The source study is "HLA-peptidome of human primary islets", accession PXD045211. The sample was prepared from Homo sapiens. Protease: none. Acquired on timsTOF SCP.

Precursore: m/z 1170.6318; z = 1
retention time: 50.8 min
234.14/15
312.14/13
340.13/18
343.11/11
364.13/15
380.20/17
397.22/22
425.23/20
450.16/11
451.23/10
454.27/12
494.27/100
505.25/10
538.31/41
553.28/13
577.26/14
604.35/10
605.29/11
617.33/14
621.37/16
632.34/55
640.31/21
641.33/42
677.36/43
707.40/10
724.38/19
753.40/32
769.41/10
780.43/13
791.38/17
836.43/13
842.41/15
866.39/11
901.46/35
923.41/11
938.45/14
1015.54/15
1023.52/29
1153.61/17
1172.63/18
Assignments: y2+ +SK at 234.14 | y3+ +Y at 397.22 | y4+ +P at 494.27 | y5+ +F at 641.33 | y7+ +PY at 901.46 | b6+ at 677.36 | p-NH3+ at 1153.61 | int PYFP at 505.25
ID: GVIPYFPYSK (99%)
Modifications: none; Theoretical neutral mass: 1169.6121 Da; Matched intensity: 34%; Cleavages seen: 5 of 9; Residues whose order the peaks leave open: G1-I3, P4-Y5, S9-K10